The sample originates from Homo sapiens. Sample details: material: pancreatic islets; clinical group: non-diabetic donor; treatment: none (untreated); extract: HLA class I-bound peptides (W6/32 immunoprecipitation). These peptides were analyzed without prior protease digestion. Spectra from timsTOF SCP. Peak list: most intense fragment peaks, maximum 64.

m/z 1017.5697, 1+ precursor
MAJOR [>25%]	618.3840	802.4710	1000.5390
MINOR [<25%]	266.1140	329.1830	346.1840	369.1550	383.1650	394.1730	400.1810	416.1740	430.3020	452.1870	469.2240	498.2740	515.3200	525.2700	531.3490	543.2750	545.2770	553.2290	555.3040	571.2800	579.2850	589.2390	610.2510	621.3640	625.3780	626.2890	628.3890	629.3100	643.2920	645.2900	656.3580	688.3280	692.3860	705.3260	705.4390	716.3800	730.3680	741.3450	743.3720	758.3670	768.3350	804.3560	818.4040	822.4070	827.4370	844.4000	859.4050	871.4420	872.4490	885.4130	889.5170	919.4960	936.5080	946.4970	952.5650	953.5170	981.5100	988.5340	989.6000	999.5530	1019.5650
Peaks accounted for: 430.3020 -> y4+, 531.3490 -> y5+ +T, 618.3840 -> y6+ +S, 802.4710 -> y8+ +PS, 889.5170 -> y9+ +S, 400.1810 -> b4+, 645.2900 -> b7+ +STG, 758.3670 -> b8+ +L, 871.4420 -> b9+ +L, 872.4490 -> y9-NH3+, 741.3450 -> b8-NH3+, 730.3680 -> a8+, 999.5530 -> prec-H2O+, 1000.5390 -> prec-NH3+, 543.2750 -> internal PSSTGL
Best candidate: QSPSSTGLLK (confidence 0.99)
Modifications: none
Chemical formula: C43H76N12O16
Error: +12.0 ppm
Explained intensity: 49%
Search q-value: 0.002
Protein's organism: Homo sapiens